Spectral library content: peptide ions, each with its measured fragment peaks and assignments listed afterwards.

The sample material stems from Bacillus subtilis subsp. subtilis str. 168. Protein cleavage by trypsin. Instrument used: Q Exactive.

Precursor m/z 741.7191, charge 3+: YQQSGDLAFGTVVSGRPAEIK
101.072 9 imm. Q
104.017 2
106.656 2
120.081 7 imm. F
129.103 6 y1-H2O
130.086 6 y1-NH3
133.065 2
136.064 2
136.076 100 imm. Y
138.092 2
147.044 5
147.113 9 y1
150.577 2
167.056 6
174.385 2
175.119 3
181.061 5
181.097 48
192.069 57
201.122 2 TV internal
224.041 25
239.096 3
260.088 7 SGD internal
260.197 13 y2
274.188 9
275.102 13 b2-NH3
276.073 3
281.055 2
292.129 38 b2
299.061 20
304.860 2
312.784 2
359.028 6
370.139 2
371.122 5
400.021 2
415.036 3
420.187 2 b3
444.208 3
456.202 2
484.202 4
499.177 4
501.121 4
555.244 6
607.353 3 y12++
680.885 5 y13++
716.904 3
770.448 3 y7
842.397 3
857.480 10 y8
859.467 4
902.481 5 y18++
956.554 16 y9
957.531 6
957.997 7 y19-NH3++
966.523 2 y19++
967.541 4
1055.622 4 y10
1156.662 3 y11
1213.694 14 y12
1214.677 11
1360.745 18 y13
1431.808 4 y14
1432.771 4
Est. probability: 99%

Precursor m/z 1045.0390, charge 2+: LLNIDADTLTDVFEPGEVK
119.873 3
129.104 3 y1-H2O
135.756 3
155.083 3 PG internal
175.348 2
183.114 5
199.181 21 a2
200.140 21 LN-CO internal
227.175 25 b2
228.134 16 LN internal
229.118 4 ID internal
246.182 8 y2
284.126 8 EPG internal
288.383 3
341.220 50 b3
343.162 10 NID internal
355.197 3
383.193 11 PGEV internal
426.306 6
510.245 3
529.219 2
529.300 100 y5
640.344 3
658.338 11 y6
805.406 6 y7
886.452 3 y8-H2O
904.484 5 y8
905.461 3
921.467 3
1019.509 8 y9
1120.549 18 y10
1233.645 5 y11
1334.680 12 y12
1450.727 7
1635.763 17 y15
Est. probability: 99%